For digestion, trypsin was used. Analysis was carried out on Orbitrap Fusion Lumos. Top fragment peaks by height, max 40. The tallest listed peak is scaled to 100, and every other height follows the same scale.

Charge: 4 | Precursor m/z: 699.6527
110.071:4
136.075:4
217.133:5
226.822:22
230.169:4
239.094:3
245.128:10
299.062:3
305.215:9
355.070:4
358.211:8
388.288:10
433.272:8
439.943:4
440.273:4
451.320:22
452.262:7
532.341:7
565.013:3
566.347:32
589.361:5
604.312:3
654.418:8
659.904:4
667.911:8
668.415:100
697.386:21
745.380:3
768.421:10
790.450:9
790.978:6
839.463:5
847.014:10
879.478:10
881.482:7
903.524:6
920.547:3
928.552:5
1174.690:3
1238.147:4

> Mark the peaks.
451.32 -> y1; 566.35 -> y2; 697.39 -> y3; 768.42 -> y4; 839.46 -> y5; 433.27 -> b1; 532.34 -> b2; 589.36 -> b3; 903.52 -> b6; 668.42 -> b7^2+; 847.01 -> b10^2+; 928.55 -> b11^2+; 659.90 -> b7-NH3^2+; 217.13 -> internal-PF-CO; 245.13 -> internal-PF; 358.21 -> internal-PFL; 136.08 -> imm Y; 305.22 -> whole tag

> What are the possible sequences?
(+304.21)-QVGSNIK(+304.21)PFLYTAAMDK(+304.21)
Conf.: 99%

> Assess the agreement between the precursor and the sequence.
A theoretical m/z of 699.6541 puts the error at -2.0 ppm.